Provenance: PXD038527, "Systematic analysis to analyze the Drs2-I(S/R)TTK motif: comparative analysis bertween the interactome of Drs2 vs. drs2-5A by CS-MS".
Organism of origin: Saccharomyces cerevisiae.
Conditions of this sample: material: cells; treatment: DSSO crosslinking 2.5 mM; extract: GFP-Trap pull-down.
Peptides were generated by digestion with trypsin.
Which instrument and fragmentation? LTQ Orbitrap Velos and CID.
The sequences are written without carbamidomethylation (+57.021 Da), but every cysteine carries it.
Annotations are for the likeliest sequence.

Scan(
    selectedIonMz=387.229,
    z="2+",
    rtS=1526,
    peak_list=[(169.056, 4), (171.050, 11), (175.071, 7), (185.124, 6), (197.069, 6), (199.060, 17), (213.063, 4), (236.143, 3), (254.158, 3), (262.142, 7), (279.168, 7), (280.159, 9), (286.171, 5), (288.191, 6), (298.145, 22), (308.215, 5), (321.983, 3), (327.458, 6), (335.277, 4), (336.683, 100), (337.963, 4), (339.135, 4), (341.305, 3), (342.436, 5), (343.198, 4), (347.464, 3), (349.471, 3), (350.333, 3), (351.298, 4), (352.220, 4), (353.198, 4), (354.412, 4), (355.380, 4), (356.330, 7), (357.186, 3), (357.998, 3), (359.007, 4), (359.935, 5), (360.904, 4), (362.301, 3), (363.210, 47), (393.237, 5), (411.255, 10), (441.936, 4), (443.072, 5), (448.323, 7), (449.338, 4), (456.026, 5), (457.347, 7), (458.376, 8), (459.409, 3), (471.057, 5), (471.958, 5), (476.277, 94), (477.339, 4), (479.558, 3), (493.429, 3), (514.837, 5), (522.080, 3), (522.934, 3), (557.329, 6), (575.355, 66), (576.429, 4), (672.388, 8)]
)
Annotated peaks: 262.142 y2 +SR | 363.210 y3 +T | 476.277 y4 +L | 575.355 y5 +V | 672.388 y6 +P | 411.255 b4 | 557.329 y5-H2O | 279.168 y5-H2O^2 | 280.159 b3-H2O | 393.237 b4-H2O
Top hit: TPVLTSR
Conf.: confident
Calculated mass: 772.4443 Da
Backbone bonds with an ion: 5 of 6
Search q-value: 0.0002
From protein: L-threo-3-hydroxyaspartate ammonia-lyase (SRY1, P36007)
Position in protein: 23-29